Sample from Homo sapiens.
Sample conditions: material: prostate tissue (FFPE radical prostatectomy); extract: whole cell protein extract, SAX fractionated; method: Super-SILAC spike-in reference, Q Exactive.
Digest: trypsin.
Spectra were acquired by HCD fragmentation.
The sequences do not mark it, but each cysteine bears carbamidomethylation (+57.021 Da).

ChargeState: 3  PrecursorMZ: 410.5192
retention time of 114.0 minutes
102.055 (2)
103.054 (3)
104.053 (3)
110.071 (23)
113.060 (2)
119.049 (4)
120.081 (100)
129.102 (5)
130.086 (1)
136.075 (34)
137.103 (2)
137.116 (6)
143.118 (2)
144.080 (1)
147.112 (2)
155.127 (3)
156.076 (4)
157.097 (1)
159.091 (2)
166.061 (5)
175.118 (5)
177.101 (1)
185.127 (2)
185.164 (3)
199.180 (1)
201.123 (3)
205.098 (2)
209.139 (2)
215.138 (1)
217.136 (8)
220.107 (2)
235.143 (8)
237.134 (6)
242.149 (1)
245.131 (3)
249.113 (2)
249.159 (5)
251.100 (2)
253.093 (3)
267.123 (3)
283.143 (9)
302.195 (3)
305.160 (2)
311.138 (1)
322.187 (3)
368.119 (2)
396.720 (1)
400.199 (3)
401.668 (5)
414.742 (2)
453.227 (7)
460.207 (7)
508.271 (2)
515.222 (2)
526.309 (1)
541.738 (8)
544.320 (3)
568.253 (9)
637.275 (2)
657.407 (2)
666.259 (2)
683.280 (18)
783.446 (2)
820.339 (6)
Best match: FYVHN(deam)DMFR
Reliability: 0.99
Chemical formula: C57H76N14O15S
Calculated mass: 1228.5335 Da
Error: +1.8 ppm
Backbone bonds with an ion: 8 of 8
From protein: Ras GTPase-activating protein-binding protein 2 (G3BP2, Q9UN86)
Organism: Homo sapiens
Precursor neutral mass: 1228.536 Da
Ions assigned:
102.055 (2) ?
103.054 (3) ?
104.053 (3) Imm-M
110.071 (23) Imm-H
113.060 (2) ?
119.049 (4) ?
120.081 (100) Imm-F
129.102 (5) ?
130.086 (1) ?
136.075 (34) Imm-Y
137.103 (2) ?
137.116 (6) ?
143.118 (2) ?
144.080 (1) ?
147.112 (2) ?
155.127 (3) ?
156.076 (4) ?
157.097 (1) ?
159.091 (2) ?
166.061 (5) ?
175.118 (5) y1
177.101 (1) ?
185.127 (2) ?
185.164 (3) ?
199.180 (1) ?
201.123 (3) ?
205.098 (2) ?
209.139 (2) internal-VH-CO
215.138 (1) ?
217.136 (8) ?
220.107 (2) ?
235.143 (8) ?
237.134 (6) internal-VH
242.149 (1) ?
245.131 (3) ?
249.113 (2) ?
249.159 (5) ?
251.100 (2) ?
253.093 (3) internal-HN(deam)
267.123 (3) ?
283.143 (9) a2
302.195 (3) ?
305.160 (2) y2-NH3
311.138 (1) b2
322.187 (3) y2
368.119 (2) internal-HN(deam)D
396.720 (1) ?
400.199 (3) internal-YVH
401.668 (5) y6-H2O(2+)
414.742 (2) ?
453.227 (7) y3
460.207 (7) y7(2+)
508.271 (2) ?
515.222 (2) internal-YVHN(deam)
526.309 (1) ?
541.738 (8) y8(2+)
544.320 (3) ?
568.253 (9) y4
637.275 (2) ?
657.407 (2) ?
666.259 (2) y5-NH3
683.280 (18) y5
783.446 (2) ?
820.339 (6) y6